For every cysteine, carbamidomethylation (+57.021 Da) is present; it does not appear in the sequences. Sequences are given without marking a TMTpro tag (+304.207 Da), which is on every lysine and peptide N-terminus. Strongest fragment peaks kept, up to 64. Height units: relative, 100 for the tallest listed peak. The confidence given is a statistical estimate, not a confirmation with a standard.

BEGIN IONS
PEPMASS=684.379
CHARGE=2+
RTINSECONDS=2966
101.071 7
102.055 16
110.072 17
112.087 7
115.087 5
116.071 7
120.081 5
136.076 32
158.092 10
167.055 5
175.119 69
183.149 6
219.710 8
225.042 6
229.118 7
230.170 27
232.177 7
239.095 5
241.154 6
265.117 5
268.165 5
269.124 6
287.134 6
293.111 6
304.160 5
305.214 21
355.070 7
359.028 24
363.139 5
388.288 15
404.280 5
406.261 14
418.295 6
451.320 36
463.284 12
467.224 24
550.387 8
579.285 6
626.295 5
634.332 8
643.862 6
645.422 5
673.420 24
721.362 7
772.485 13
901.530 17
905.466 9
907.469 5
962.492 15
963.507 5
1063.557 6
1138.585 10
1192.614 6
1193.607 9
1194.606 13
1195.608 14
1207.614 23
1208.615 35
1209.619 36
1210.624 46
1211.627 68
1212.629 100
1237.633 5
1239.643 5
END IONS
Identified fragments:
  102.055 imm(E)
  112.087 imm(R-NH3)
  136.076 imm(Y)
  158.092 y1-NH3
  175.119 y1
  268.165 int GPL
  287.134 y2-NH3
  304.160 y2
  305.214 cleaved tag
  406.261 b1
  463.284 b2
  467.224 y3
  645.422 a4
  673.420 b4
  772.485 b5
  901.530 b6
  905.466 y7
  962.492 y8
Putative peptide: TGPLVEYER
Chance of being right: 0.99
Formula: C55[13C]7H99N13[15N]2O19
Theoretical neutral mass: 1366.7417 Da
Intensity explained: 32%
Bonds covered: 7 of 8
Protein: (thale cress) hypothetical protein (AXX17_At4g34950, A0A178UYG0)
Species: Arabidopsis thaliana
Observed mass: 1366.743 Da
Order not shown by the fragments: P3-L4

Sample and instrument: Biological source: Arabidopsis thaliana. The sample: material: seedlings; medium: MS solid medium. Digestion of the proteins employed trypsin. Peptides were fragmented with HCD and the spectra were recorded on Q Exactive HF.